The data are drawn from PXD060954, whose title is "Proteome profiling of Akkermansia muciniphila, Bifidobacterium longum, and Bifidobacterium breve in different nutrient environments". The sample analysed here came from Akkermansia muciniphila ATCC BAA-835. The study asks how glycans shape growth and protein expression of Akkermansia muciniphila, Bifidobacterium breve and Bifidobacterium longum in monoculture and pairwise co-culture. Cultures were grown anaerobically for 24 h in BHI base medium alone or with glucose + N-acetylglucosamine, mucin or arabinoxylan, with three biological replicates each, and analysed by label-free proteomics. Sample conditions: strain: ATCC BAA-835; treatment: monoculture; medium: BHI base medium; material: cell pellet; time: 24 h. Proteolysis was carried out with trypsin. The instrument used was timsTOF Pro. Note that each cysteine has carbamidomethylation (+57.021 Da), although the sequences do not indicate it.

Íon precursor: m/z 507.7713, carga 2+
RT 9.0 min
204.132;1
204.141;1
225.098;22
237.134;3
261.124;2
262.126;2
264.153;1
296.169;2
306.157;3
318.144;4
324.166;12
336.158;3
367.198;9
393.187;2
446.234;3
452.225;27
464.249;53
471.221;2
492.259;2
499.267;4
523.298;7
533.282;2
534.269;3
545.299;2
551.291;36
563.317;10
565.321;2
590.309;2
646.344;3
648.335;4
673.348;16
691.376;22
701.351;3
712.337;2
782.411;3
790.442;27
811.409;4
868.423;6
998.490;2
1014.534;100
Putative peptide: SHVQVPYGK, very strong
Calculated monoisotopic mass: 1013.5294 Da
Precursor error: -1.4 ppm
Matched intensity: 86%
Bonds covered: 7 of 8
Source protein: site-specific DNA-methyltransferase (cytosine-N(4)-specific) (Amuc_0325, B2UMV9)
Protein positions: 304-312
Organism: Akkermansia muciniphila
Precursor neutral mass: 1013.528 Da
Peak identities: y2 (204.132) | y3 (367.198) | y4 (464.249) | y5 (563.317) | y6 (691.376) | y7 (790.442) | b2 (225.098) | b3 (324.166) | b4 (452.225) | b5 (551.291) | b7 (811.409) | b8 (868.423) | b3-18 (306.157) | b5-18 (533.282) | b5-17 (534.269) | a3 (296.169) | a5 (523.298) | prec (1014.534) | HV internal (237.134) | PY internal (261.124) | PYG internal (318.144)